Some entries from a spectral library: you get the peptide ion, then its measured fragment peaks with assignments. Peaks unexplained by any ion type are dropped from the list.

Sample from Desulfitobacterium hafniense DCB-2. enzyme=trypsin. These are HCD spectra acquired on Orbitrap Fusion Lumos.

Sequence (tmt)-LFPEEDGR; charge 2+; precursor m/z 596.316
102.06 : 2% imm E
112.09 : 3% imm R-NH3
120.08 : 4% imm F
158.09 : 14% y1-NH3
175.12 : 12% y1
199.11 : 5% PE-CO internal
215.11 : 10% y2-NH3
217.13 : 2% FP-CO internal
227.10 : 10% PE internal
230.17 : 51% cleaved tag
232.14 : 100% y2
245.13 : 3% FP internal
315.26 : 24% a1
330.14 : 4% y3-NH3
343.26 : 44% b1
347.17 : 12% y3
356.15 : 8% PEE internal
374.17 : 2% FPE internal
459.19 : 2% y4-NH3
462.33 : 12% a2
471.17 : 10% PEED internal
476.21 : 10% y4
490.33 : 46% b2
503.22 : 2% FPEE internal
528.20 : 2% PEEDG internal
605.26 : 3% y5
685.28 : 8% y6-NH3
688.43 : 6% a4
702.31 : 26% y6
716.42 : 14% b4
817.47 : 4% a5
832.35 : 3% y7-NH3
845.47 : 6% b5
849.38 : 20% y7
960.49 : 19% b6
Match confidence: 0.99

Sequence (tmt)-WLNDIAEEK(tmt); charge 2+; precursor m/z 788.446
230.08 : 2% ND internal
230.17 : 100% cleaved tag
343.16 : 6% LND internal
376.28 : 24% y1
388.26 : 16% a1
416.25 : 31% b1
487.31 : 2% y2-H2O
501.34 : 4% a2
505.32 : 15% y2
529.34 : 12% b2
615.38 : 2% a3
616.35 : 2% y3-H2O
634.36 : 12% y3
643.38 : 8% b3
705.40 : 20% y4
741.38 : 2% b4-NH3
758.41 : 59% b4
779.44 : 2% precursor-H2O++
779.93 : 3% precursor-NH3++
818.48 : 19% y5
843.50 : 3% a5
871.49 : 12% b5
933.51 : 7% y6
942.53 : 12% b6
1030.53 : 2% y7-NH3
1043.57 : 2% a7
1047.55 : 12% y7
1071.57 : 9% b7
1160.64 : 16% y8
1172.62 : 2% a8
1200.61 : 6% b8
Match confidence: 0.99

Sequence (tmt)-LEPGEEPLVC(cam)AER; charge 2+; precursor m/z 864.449
155.08 : 5% PG internal
158.09 : 6% y1-NH3
175.12 : 33% y1
183.15 : 11% PL-CO internal
187.07 : 9% GE internal
204.08 : 4% C(cam)A-CO internal
211.14 : 14% PL internal
230.17 : 100% cleaved tag
232.08 : 6% C(cam)A internal
259.09 : 4% EE internal
284.13 : 12% EPG internal
304.16 : 4% y2
310.21 : 9% PLV internal
315.26 : 36% a1
316.12 : 5% GEE internal
343.26 : 45% b1
358.17 : 4% y3-NH3
361.12 : 5% C(cam)AE internal
375.20 : 7% y3
413.17 : 23% EPGE internal
444.30 : 25% a2
470.25 : 4% PLVC(cam) internal
472.30 : 52% b2
510.22 : 5% PGEEP internal
518.20 : 7% y4-NH3
535.23 : 6% y4
623.31 : 7% PGEEPL internal
626.37 : 5% b4
634.30 : 6% y5
727.42 : 6% a5
755.42 : 16% b5
827.41 : 6% y7-NH3
844.44 : 39% y7
856.47 : 5% a6
884.46 : 27% b6
973.48 : 10% y8
974.48 : 11% y8 isotope
1094.59 : 7% b8
1159.54 : 6% y10
1256.60 : 32% y11
Match confidence: 0.99